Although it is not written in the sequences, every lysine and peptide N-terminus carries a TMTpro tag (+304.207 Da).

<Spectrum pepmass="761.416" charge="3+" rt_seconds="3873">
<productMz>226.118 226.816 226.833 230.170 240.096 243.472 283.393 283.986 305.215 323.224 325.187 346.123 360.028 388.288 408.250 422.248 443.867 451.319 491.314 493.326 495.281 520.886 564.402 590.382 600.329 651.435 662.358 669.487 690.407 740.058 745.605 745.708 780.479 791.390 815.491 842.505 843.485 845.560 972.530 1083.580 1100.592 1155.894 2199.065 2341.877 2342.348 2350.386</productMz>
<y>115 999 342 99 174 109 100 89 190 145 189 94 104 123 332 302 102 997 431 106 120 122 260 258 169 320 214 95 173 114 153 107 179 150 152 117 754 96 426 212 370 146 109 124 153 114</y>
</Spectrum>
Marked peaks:
y1 +K	451.319
y2 +I	564.402
y3 +S	651.435
y4 +E	780.479
y7 +SSE	1083.580
b2 +SV	491.314
b3 +V	590.382
b6 +D[-18.0106]GV	843.485
b7 +E	972.530
b8 +Q	1100.592
a6	815.491
internal-SEE	346.123
tag ion	305.215
Proposed sequence: SVVD[-18.0106]GVEQVSSEESIK (0.85)
Formula: C86[13C]14H166N20[15N]4O35 | Calculated mass: 2281.2299 Da | Backbone bonds with an ion: 10 of 15 | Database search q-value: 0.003 | Protein: cysteine synthase (Bd1710, Q6MMC6) | Residues: 235-250 | Residues the ladder does not order: S1-V2, D4-V6, S10-E12

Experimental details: The proteins had been digested by trypsin. The instrument in this experiment was Orbitrap Fusion Lumos.